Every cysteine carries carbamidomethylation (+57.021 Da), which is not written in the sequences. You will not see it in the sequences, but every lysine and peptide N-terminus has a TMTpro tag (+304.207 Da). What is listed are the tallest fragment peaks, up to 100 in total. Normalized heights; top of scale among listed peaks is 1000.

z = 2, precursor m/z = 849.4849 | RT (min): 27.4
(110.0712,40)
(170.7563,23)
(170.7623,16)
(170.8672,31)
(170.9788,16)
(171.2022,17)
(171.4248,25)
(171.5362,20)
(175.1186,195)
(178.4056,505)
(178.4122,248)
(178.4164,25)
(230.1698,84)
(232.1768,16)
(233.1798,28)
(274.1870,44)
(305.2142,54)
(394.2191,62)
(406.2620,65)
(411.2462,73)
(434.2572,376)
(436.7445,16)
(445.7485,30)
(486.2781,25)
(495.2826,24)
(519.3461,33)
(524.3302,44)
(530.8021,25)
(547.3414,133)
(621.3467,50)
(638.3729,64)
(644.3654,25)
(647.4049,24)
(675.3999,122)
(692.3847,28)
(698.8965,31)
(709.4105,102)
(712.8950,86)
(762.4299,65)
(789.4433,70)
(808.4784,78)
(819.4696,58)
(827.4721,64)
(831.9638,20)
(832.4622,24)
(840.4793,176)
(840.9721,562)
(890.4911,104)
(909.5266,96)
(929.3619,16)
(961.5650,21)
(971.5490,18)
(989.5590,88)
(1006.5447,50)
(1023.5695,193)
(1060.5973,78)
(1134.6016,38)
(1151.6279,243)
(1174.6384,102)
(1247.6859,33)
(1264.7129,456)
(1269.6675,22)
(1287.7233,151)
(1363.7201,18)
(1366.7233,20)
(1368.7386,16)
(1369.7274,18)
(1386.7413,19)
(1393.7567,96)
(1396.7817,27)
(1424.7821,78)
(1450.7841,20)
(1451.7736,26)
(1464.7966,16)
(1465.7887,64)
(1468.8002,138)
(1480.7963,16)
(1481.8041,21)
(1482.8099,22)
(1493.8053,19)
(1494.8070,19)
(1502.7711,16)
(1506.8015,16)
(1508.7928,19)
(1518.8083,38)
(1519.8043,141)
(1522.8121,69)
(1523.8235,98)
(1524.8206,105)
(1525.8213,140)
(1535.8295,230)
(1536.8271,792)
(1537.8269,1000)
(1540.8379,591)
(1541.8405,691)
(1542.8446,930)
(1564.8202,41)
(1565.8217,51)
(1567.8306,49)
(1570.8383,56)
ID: ELQNTVANLHVR (near certain)
Modifications: only the fixed ones; Theoretical neutral mass: 1696.9545 Da; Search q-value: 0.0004; Protein: Secretory carrier-associated membrane protein 2 (SCAMP2, O15127); Protein positions: 105-116; Organism: Homo sapiens; Neutral mass: 1696.955 Da; Stretches of unproven order: none
Assigned peaks: imm H (110.0712), y1 (175.1186), y2 (274.1870), whole tag (305.2142), y3-17 (394.2191), a1 (406.2620), y3 (411.2462), b1 (434.2572), a2 (519.3461), y4 (524.3302), b2 (547.3414), y5-17 (621.3467), y5 (638.3729), a3 (647.4049), b3 (675.3999), y6-17 (692.3847), y6 (709.4105), b10^2 (712.8950), b11^2 (762.4299), b4 (789.4433), y7 (808.4784), prec-18^2 (840.4793), prec-17^2 (840.9721), b5 (890.4911), y8 (909.5266), a6 (961.5650), b6-18 (971.5490), b6 (989.5590), y9-17 (1006.5447), y9 (1023.5695), b7 (1060.5973), y10-17 (1134.6016), y10 (1151.6279), b8 (1174.6384), y11-17 (1247.6859), y11 (1264.7129), b9 (1287.7233), a10 (1396.7817), b10 (1424.7821)

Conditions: Species sampled: Homo sapiens. Sample details: strain: HCT116; material: cell lysate; extract: soluble fraction after 48-58 °C heat gradient; multiplexed treatments: water control, O-acetyl-ADP-ribose, ADP-ribose, nicotinamide, NAD, AMP (1 mM each). Proteins were cut into peptides with trypsin. How were the spectra acquired? On Orbitrap Fusion Lumos, using HCD.